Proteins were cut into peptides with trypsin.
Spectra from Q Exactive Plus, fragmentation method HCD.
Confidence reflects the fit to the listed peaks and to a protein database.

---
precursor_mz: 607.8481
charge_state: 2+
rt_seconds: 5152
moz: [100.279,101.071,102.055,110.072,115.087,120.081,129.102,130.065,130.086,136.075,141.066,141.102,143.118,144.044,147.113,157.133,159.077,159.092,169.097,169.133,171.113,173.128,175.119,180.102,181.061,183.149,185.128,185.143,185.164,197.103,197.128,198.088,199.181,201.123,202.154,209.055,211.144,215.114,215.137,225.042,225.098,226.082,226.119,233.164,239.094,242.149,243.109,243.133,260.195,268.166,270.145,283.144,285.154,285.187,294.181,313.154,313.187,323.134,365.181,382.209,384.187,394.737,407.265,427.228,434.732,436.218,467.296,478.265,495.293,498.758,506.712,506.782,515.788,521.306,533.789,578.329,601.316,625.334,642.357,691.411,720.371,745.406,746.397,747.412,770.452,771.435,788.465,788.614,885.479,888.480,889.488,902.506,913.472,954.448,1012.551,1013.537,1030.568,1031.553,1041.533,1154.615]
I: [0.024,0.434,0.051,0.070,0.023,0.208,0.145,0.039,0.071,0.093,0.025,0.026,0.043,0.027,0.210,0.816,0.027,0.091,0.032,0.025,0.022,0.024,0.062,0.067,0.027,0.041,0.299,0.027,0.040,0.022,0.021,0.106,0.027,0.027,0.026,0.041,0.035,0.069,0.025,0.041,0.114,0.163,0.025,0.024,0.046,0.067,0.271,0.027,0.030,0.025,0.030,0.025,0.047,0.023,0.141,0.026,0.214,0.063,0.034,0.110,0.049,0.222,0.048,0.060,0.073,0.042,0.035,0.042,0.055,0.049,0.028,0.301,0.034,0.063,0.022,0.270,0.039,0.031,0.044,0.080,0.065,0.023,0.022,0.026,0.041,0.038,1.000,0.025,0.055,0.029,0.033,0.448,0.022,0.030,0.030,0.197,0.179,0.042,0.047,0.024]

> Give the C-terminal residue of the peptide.
Lysine, i.e. K.

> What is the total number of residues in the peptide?
It contains 11 residues.

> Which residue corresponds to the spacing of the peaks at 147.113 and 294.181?
The gap comes to 147.068. The residue that fits is phenylalanine (F), residue mass 147.068.

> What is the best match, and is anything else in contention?
AIQNPLGNLFK (99%)

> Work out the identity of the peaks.
| m/z | ion |
|---|---|
| 101.071 | imm. Q |
| 120.081 | imm. F |
| 129.102 | y1-H2O |
| 130.086 | y1-NH3 |
| 143.118 | int. LG-CO |
| 147.113 | y1 |
| 157.133 | a2 |
| 171.113 | int. LG |
| 183.149 | int. PL-CO |
| 185.128 | b2 |
| 211.144 | int. PL |
| 215.114 | int. QN-CO |
| 242.149 | int. IQ |
| 243.109 | int. QN |
| 268.166 | int. PLG |
| 285.154 | int. LGN |
| 294.181 | y2 |
| 313.187 | b3 |
| 382.209 | int. NPLG |
| 394.737 | y7 2+ |
| 407.265 | y3 |
| 427.228 | b4 |
| 495.293 | int. PLGNL |
| 515.788 | y9 2+ |
| 521.306 | y4 |
| 578.329 | y5 |
| 642.357 | int. PLGNLF |
| 691.411 | y6 |
| 771.435 | y7-NH3 |
| 788.465 | y7 |
| 885.479 | y8-NH3 |
| 902.506 | y8 |
| 1013.537 | y9-NH3 |
| 1030.568 | y9 |

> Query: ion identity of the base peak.
It is y7 at m/z 788.465: the last 7 residues (PLGNLFK), charge 1+.

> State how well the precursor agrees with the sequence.
The calculated m/z is 607.8482, so the error is -0.2 ppm.

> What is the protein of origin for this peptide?
Major facilitator superfamily (MFS) profile domain-containing protein (AXG93_4461s1540, A0A176WRK6), residues 261 to 271 (other genes whose proteins hold it: 1).

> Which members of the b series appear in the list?
b2, b3 and b4.